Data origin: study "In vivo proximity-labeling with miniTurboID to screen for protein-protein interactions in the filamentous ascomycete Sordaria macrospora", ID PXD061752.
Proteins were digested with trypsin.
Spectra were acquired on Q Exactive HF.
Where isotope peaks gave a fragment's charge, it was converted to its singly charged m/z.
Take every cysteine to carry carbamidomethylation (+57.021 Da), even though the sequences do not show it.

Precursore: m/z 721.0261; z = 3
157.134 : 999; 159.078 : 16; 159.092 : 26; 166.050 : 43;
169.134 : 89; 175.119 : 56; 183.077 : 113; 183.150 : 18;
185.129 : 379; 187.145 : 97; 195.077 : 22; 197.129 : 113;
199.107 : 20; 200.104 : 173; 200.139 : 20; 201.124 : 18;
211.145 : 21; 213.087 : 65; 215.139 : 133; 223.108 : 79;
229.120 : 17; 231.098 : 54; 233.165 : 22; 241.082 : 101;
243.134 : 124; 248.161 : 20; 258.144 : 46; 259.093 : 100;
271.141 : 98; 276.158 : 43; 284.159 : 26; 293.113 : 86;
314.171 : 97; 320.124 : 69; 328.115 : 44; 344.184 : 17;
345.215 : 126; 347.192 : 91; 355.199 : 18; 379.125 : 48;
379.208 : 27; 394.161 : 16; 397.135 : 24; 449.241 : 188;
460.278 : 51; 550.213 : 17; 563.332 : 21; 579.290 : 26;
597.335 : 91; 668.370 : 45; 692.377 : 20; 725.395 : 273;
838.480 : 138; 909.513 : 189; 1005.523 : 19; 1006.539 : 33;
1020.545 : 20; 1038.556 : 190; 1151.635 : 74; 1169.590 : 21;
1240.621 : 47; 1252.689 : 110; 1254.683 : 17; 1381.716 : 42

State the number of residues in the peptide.
20 residues.

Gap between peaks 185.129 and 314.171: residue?
A gap of 129.042 fits glutamate (E), residue mass 129.043.

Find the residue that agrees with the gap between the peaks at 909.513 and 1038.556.
A difference of 129.043 is observed; it matches glutamate (E), residue mass 129.043.

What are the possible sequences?
ALEESSYETLEALGAHLAEK
Probability correct: 0.99

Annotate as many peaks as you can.
| m/z | ion |
|---|---|
| 276.16 | y2 |
| 347.19 | y3 |
| 460.28 | y4 |
| 597.34 | y5 |
| 668.37 | y6 |
| 725.40 | y7 |
| 838.48 | y8 |
| 909.51 | y9 |
| 1038.56 | y10 |
| 1151.64 | y11 |
| 1252.69 | y12 |
| 1381.72 | y13 |
| 185.13 | b2 |
| 314.17 | b3 |
| 258.14 | y2-H2O |
| 1020.55 | y10-H2O |
| 157.13 | a2 |
| 187.15 | int TL-CO |
| 197.13 | int TL-H2O |
| 213.09 | int ET-H2O |
| 215.14 | int TL |
| 231.10 | int ET |
| 241.08 | int EE-H2O |
| 243.13 | int LE |
| 259.09 | int EE |
| 293.11 | int YE |
| 344.18 | int ETL |
| 379.21 | int LGAH |
| 394.16 | int YET |